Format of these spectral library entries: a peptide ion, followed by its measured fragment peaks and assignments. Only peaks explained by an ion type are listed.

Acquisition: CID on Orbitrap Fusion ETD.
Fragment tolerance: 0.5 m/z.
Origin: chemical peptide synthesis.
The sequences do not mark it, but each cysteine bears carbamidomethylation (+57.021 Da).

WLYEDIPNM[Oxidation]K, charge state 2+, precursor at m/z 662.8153
    272.1/20 <a_2>
    300.1/20 <b_2>
    408.2/3 <y_3>
    435.2/3 <a_3>
    463.2/9 <b_3>
    505.1/100 <y_4>
    506.2/13 <y_4 13C>
    513.1/8 <y_8++>
    564.2/6 <a_4>
    592.2/8 <b_4>
    618.3/26 <y_5>
    619.2/7 <y_5 13C>
    653.5/73 <precursor-H2O++>
    689.1/7 <b_5-H2O>
    707.3/13 <b_5>
    733.3/16 <y_6>
    734.4/3 <y_6 13C>
    802.3/9 <b_6-H2O>
    820.3/50 <b_6>
    821.3/10 <b_6 13C>
    862.3/22 <y_7>
    863.2/8 <y_7 13C>
    1025.4/99 <y_8>
    1026.3/28 <y_8 13C>
    1138.5/4 <y_9>
Posterior probability: 0.99